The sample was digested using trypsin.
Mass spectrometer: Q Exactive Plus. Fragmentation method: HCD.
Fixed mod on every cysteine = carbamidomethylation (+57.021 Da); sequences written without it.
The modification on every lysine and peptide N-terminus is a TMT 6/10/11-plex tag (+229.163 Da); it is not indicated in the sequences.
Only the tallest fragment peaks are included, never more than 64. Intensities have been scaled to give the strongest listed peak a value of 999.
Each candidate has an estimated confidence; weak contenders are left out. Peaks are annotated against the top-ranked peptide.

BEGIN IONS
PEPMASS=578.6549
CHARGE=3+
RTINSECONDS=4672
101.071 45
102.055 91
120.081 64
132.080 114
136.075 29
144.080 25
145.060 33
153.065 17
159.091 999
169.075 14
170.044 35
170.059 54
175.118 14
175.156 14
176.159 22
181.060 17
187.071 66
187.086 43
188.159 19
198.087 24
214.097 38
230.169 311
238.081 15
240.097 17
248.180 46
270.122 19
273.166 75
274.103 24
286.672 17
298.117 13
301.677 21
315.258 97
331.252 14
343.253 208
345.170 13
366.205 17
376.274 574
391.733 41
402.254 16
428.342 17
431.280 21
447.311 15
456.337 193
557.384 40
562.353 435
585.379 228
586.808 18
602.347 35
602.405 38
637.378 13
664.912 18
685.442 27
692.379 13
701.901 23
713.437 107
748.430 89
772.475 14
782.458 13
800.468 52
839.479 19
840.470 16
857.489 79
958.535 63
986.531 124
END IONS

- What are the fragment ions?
  376.274 is y1; 562.353 is y2; 748.430 is y3; 343.253 is b1; 456.337 is b2; 585.379 is b3; 713.437 is b4; 800.468 is b5; 857.489 is b6; 986.531 is b7; 273.166 is y2-NH3²⁺; 366.205 is y3-NH3²⁺; 782.458 is b5-H2O; 839.479 is b6-H2O; 840.470 is b6-NH3; 315.258 is a1; 428.342 is a2; 557.384 is a3; 685.442 is a4; 772.475 is a5; 958.535 is a7; 145.060 is SG internal; 187.071 is GE internal; 274.103 is SGE internal; 101.071 is immonium Q; 102.055 is immonium E; 159.091 is immonium W; 230.169 is tag ion

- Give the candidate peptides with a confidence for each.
  ILEQSGEWWK (secure, 99%)

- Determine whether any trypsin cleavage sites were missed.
  Missed sites: 0.

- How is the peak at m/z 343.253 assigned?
  m/z 343.253 is identified as b1, representing the first residue (I), charge 1+.